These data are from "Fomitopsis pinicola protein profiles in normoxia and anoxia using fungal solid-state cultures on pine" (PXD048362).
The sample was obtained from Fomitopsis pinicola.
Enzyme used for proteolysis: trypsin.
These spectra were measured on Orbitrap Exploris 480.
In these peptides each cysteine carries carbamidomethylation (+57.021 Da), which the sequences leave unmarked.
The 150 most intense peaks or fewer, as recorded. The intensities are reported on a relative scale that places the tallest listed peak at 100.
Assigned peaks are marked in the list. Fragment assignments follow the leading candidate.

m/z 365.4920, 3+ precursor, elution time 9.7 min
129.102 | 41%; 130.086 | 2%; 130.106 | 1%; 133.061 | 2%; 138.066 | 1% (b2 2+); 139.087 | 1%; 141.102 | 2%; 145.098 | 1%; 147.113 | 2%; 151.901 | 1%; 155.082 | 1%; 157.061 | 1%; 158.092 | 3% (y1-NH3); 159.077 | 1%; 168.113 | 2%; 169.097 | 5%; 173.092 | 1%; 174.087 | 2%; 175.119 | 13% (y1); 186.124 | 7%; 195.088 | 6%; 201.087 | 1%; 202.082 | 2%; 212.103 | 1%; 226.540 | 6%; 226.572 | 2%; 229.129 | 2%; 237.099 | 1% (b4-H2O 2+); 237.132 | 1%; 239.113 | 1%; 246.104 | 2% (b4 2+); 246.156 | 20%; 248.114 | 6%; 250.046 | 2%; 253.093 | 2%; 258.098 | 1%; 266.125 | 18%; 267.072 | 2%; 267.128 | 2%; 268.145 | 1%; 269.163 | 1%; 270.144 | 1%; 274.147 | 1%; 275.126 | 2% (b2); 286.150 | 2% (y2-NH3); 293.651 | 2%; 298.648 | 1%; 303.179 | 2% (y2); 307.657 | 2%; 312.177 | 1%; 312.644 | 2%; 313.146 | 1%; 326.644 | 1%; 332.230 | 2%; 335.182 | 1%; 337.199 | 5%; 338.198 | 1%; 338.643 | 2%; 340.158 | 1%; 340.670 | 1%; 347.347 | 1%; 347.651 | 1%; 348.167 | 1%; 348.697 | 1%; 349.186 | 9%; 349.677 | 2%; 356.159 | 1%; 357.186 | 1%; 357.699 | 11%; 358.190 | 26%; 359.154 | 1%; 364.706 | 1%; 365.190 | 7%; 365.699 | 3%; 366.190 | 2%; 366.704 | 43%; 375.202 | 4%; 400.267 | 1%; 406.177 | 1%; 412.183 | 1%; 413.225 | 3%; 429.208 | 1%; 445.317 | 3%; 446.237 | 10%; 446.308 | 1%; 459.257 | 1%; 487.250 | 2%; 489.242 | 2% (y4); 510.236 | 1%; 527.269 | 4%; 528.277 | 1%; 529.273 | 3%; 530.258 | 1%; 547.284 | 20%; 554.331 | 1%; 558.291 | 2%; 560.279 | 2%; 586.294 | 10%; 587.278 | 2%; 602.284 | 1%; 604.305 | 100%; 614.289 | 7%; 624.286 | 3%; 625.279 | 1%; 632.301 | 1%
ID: HHTDDGEQR
Certainty: probable, 90%
Close rivals: none close
Modified residues: none; Explained intensity: 6%; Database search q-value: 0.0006; Source protein: Uncharacterized protein (FOMPIDRAFT_1050779, S8E7H3); Position in protein: 268-276; Measured neutral mass: 1093.454 Da; Stretches of unproven order: T3-D4, G6-E7